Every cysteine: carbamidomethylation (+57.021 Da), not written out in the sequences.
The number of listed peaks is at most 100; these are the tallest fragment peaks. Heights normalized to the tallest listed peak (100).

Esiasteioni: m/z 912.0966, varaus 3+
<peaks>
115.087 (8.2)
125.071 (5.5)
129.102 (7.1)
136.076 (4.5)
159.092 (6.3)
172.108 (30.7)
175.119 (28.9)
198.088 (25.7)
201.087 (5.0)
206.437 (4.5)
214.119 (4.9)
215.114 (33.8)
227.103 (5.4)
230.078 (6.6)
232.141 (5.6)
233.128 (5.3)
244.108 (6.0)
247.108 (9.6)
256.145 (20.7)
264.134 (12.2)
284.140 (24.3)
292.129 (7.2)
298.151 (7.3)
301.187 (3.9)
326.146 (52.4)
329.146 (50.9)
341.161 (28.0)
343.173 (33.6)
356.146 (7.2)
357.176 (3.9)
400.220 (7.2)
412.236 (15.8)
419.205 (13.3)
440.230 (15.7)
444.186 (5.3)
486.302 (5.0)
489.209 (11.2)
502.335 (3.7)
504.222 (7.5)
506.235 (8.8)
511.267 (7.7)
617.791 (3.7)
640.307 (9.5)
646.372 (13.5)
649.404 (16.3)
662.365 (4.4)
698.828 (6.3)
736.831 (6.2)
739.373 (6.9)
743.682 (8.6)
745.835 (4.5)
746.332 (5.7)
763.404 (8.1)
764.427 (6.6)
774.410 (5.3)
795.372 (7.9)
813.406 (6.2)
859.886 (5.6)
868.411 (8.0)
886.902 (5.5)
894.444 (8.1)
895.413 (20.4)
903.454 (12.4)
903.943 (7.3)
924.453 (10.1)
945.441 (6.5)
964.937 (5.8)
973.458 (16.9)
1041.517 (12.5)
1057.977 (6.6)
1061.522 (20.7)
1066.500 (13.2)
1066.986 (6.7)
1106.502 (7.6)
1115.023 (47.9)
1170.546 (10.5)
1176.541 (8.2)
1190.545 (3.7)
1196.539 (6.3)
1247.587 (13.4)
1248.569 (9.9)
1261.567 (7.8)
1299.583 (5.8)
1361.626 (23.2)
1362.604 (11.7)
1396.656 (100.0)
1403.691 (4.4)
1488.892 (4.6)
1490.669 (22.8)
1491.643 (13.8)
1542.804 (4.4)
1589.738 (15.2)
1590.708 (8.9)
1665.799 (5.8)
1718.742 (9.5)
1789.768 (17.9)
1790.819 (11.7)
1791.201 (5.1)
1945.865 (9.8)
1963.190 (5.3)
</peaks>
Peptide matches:
1) GR[+0.9840]QYPWGVAEVENGEHCDFTILR - almost certain
Formula: C120H176N34O38S
Monoisotopic mass: 2733.2605 Da
Precursor error: +2.7 ppm
Matched intensity: 52%
Protein's organism: Homo sapiens
Precursor neutral mass: 2733.268 Da
Residues the ladder does not order: G1-R2, G7-V8, G14-E15, T20-L22
Identified fragments: 175.119: y1; 502.335: y4; 649.404: y5; 764.427: y6; 924.453: y7; 1061.522: y8; 1247.587: y10; 1361.626: y11; 1490.669: y12; 745.835: y12++; 1589.738: y13; 795.372: y13++; 859.886: y14++; 895.413: y15++; 973.458: y17++; 1066.500: y18++; 1115.023: y19++; 215.114: b2; 343.173: b3; 506.235: b4; 736.831: y12-H2O++; 886.902: y15-NH3++; 964.937: y17-NH3++; 1057.977: y18-NH3++; 1106.502: y19-NH3++; 198.088: b2-NH3; 326.146: b3-NH3; 489.209: b4-NH3; 201.087: internal AE; 244.108: internal WG; 256.145: internal PW-CO; 264.134: internal QY-CO; 284.140: internal PW; 292.129: internal QY; 341.161: internal PWG; 357.176: internal GVAE; 440.230: internal PWGV; 504.222: internal YPWG; 511.267: internal PWGVA; 640.307: internal PWGVAE; 136.076: imm. Y; 159.092: imm. W; 746.332: y12++ 13C

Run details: Taxon: Homo sapiens. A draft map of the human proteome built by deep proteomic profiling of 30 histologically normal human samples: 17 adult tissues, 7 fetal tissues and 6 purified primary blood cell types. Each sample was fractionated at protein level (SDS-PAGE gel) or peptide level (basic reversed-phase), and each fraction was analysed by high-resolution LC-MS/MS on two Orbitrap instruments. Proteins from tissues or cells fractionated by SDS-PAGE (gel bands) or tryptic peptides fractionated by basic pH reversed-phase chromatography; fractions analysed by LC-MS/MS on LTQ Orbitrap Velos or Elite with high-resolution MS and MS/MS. Sample conditions: clinical group: histologically normal; time: adult; material: spinal cord; extract: basic reversed-phase peptide fractionation; method: basic reversed-phase fractionation, LTQ Orbitrap Elite; fraction: 13. Digestion enzyme: trypsin. Tandem mass spectra were obtained by HCD.